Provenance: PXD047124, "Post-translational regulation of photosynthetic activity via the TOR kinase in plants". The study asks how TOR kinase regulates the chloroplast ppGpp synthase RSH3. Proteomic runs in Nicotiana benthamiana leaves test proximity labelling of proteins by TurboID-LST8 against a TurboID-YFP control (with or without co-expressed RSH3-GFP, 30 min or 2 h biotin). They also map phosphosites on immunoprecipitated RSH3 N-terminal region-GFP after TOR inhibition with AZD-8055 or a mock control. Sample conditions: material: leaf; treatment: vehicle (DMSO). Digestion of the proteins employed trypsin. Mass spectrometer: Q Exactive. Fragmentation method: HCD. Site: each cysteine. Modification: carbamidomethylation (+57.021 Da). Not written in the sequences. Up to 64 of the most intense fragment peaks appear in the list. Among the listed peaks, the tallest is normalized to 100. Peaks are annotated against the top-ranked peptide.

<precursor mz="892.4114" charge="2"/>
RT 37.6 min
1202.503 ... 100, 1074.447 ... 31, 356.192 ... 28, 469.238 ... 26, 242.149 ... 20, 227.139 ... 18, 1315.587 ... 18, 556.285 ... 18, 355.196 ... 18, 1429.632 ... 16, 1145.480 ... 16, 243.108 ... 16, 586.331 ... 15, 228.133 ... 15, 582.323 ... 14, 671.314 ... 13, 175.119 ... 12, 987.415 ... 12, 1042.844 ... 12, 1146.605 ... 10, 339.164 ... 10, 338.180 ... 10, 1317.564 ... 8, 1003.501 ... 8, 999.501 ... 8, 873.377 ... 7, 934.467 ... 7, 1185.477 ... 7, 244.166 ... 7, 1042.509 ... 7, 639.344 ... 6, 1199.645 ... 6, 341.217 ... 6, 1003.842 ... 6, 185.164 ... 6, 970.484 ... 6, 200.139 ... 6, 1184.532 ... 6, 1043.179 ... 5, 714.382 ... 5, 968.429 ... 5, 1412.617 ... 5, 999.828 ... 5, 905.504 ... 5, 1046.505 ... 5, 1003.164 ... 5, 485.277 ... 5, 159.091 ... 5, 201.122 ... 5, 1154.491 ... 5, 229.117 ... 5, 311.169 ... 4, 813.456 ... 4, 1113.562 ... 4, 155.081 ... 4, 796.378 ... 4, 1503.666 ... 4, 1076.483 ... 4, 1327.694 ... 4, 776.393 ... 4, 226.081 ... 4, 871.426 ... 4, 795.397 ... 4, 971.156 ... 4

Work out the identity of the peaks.
y1 at 175.119; int. NI-CO at 200.139; b2 at 227.139; int. NI at 228.133; int. LQ at 242.149; int. QN at 243.108; y2 at 338.180; b3 at 355.196; int. LQN at 356.192; b4 at 469.238; y4 at 556.285; b5 at 582.323; b6 at 639.344; y5 at 671.314; y7 at 873.377; y8 at 987.415; y9 at 1074.447; y10 at 1145.480; y11-NH3 at 1185.477; y11 at 1202.503; y12 at 1315.587; y13 at 1429.632

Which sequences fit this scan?
[Acetyl]-ALQNIGASNSDDAFYR
ID confidence: 90%

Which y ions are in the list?
y1, y2, y4, y5, y7, y8, y9, y10, y11, y12 and y13.

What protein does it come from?
Eukaryotic translation initiation factor 5-like (LOC104221886, A0A1U7VY84, Nicotiana sylvestris), residues 2 to 17 (shared; other genes: 1).

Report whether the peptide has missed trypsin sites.
Count: 0.